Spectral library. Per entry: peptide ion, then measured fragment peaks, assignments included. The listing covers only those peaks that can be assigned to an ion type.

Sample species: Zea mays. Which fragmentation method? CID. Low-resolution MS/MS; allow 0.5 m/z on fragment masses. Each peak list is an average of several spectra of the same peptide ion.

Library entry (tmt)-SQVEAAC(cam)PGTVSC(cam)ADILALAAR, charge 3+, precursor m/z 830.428
[317.3,0.17] (y3 or b1)
[372.7,0.07] (b5++)
[430.3,0.22] (y4)
[488.3,0.07] (b7++)
[501.5,0.21] (y5)
[544.5,0.09] (b3)
[614.5,0.19] (y6)
[615.7,0.08] (y6 M+1)
[656.2,0.77] (b11-H2O++ or b4-NH3)
[673.5,0.14] (b4)
[708.9,0.08] (b12++)
[744.4,0.42] (b5)
[749.1,0.19] (y15-H2O++)
[758.1,0.63] (y15++)
[913.8,0.08] (y9)
[938.4,0.14] (b16++)
[975.4,1.00] (b7)
[976.5,0.10] (b7 M+1)
[995.0,0.26] (b17++)
[1021.5,0.07] (b18-H2O++)
[1030.6,0.55] (b18++)
[1073.8,0.09] (y10)
[1087.0,0.87] (y21++ or b19++)
[1122.7,0.92] (b20++)
[1157.9,0.17] (b21++)
[1160.7,0.81] (y11)
[1161.7,0.12] (y11 M+1)
[1259.8,0.12] (y12)
[1329.7,0.15] (b11)
[1514.8,0.12] (y15)
Estimated confidence: 99%

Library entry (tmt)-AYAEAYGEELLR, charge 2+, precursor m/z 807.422
[301.4,0.46] (b1)
[401.3,0.35] (y3)
[464.3,0.52] (b2)
[530.3,0.36] (y4)
[535.3,0.34] (b3)
[664.4,0.85] (b4)
[735.4,1.00] (b5)
[736.5,0.30] (b5 M+1)
[879.5,0.36] (y7)
[898.5,0.72] (b6)
[899.5,0.30] (b6 M+1)
[950.6,0.92] (y8)
[951.6,0.39] (y8 M+1)
[1079.7,0.48] (y9)
[1084.5,0.38] (b8)
[1085.5,0.23] (b8 M+1)
[1150.7,0.43] (y10)
[1151.6,0.29] (y10 M+1)
[1213.5,0.79] (b9)
[1313.7,0.78] (y11)
[1314.6,0.28] (y11 M+1)
[1326.7,0.38] (b10)
Estimated confidence: 99%

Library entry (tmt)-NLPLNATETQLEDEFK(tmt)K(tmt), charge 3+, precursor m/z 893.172
[376.4,0.25] (y1)
[457.4,0.45] (b2)
[505.4,0.67] (y4++)
[563.0,0.15] (y5++)
[683.9,0.13] (y7++)
[733.6,0.20] (y2)
[781.6,0.22] (b5)
[798.5,0.25] (y9++)
[852.5,0.28] (b6)
[853.5,0.15] (b6 M+1)
[949.5,0.21] (y12++)
[953.5,0.19] (b7)
[1009.7,0.27] (y4)
[1082.6,0.23] (b8)
[1102.1,0.13] (y15-H2O++)
[1111.2,1.00] (y15++)
[1124.7,0.27] (y5)
[1151.9,0.32] (b16++)
[1167.9,0.25] (y16++)
[1366.7,0.13] (y7)
[1668.9,0.29] (b13)
[1669.9,0.29] (b13 M+1)
Estimated confidence: 99%